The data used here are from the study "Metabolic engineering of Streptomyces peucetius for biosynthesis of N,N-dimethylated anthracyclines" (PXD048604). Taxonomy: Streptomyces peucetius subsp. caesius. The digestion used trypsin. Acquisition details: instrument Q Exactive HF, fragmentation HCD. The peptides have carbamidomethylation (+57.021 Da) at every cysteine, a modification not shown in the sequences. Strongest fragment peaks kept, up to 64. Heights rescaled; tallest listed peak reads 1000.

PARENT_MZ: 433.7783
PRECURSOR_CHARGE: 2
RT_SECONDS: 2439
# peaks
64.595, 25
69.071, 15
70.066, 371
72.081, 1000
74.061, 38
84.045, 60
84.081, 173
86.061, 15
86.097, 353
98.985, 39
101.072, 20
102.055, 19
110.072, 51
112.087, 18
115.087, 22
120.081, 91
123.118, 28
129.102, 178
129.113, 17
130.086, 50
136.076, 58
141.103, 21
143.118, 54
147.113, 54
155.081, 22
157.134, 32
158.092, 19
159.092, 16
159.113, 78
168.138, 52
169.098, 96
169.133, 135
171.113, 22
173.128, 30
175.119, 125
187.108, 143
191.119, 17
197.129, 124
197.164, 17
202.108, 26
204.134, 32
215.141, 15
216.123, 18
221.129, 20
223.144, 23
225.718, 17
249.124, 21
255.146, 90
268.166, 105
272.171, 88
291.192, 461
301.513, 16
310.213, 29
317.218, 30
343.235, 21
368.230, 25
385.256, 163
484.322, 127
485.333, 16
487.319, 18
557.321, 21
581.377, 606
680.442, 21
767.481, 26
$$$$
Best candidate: VSVPVLPR, probability 99%
Modified residues: none
Theoretical neutral mass: 865.5385 Da
Precursor mass error: +4.0 ppm
Residues whose order the peaks leave open: none
Explained peaks: 70.066 (imm(P)), 72.081 (imm(V)), 86.097 (imm(L/I)), 112.087 (imm(R-NH3)), 129.113 (imm(R)), 158.092 (y1-NH3), 159.113 (a2), 169.098 (b2-H2O), 169.133 (int. VP-CO), 175.119 (y1), 187.108 (b2), 197.129 (int. VP), 255.146 (y2-NH3), 268.166 (b3-H2O), 272.171 (y2), 291.192 (y5^2+), 310.213 (int. PVL), 368.230 (y3-NH3), 385.256 (y3), 484.322 (y4), 581.377 (y5), 680.442 (y6), 767.481 (y7)